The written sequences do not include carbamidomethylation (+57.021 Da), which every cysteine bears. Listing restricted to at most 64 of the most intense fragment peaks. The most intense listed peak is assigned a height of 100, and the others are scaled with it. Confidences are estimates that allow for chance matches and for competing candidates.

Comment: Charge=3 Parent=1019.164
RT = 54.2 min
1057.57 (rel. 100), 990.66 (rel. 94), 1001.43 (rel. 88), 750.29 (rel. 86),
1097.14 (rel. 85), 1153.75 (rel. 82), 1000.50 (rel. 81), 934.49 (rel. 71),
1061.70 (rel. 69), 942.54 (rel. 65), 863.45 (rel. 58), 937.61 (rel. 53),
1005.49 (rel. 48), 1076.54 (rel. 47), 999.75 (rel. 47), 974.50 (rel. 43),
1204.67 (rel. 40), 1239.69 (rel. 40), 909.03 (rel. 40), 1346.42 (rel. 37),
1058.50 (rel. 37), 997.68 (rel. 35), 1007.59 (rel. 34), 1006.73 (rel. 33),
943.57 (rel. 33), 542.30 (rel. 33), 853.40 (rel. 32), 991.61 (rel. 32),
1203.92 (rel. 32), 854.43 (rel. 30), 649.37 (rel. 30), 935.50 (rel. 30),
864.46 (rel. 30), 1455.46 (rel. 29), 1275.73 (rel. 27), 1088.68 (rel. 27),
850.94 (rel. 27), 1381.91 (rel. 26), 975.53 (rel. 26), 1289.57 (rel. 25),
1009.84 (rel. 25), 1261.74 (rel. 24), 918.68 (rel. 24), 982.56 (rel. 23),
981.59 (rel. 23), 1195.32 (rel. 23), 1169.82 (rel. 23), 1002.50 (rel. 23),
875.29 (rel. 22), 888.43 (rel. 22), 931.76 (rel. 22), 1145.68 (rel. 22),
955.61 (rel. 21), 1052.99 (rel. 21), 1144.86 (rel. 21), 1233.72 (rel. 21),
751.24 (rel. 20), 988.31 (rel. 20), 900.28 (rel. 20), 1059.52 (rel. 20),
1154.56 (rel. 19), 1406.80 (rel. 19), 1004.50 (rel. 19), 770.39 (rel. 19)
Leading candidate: DLAARAMNVDPSFWNQYAAAITNGLAM[Oxidation]K
Conf.: secure
Runners-up: n/a
Mods: oxidation on M27
Formula: C134H207N37O41S2
Backbone bonds with an ion: 12 of 27
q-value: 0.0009
Neutral mass: 3054.470 Da
Order taken from the database: D1-V9, D10-Q16, N23-G24
Assignments: 649.37 = y6; 750.29 = y7; 751.24 = y7 M+1; 863.45 = y8; 864.46 = y8 M+1; 909.03 = b16++; 934.49 = y9; 935.50 = y9 M+1; 942.54 = b9; 943.57 = b9 M+1; 981.59 = b17-H2O++; 990.66 = b17++; 1005.49 = y10; 1052.99 = b19-NH3++ or b19-H2O++; 1057.57 = y19++ or b10; 1061.70 = b19++; 1076.54 = y11; 1097.14 = b20++; 1153.75 = b21++; 1203.92 = b22++; 1239.69 = y12; 1289.57 = b24++; 1346.42 = b25++; 1381.91 = b26++; 1455.46 = b27++

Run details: Sample details: run type: standard; material: synthetic tryptic peptide pool. Mass spectrometer: Orbitrap Fusion ETD. Fragmentation method: CID. Fragments were measured at unit resolution, so match them within 0.5 m/z. The sample consists of synthetic peptides.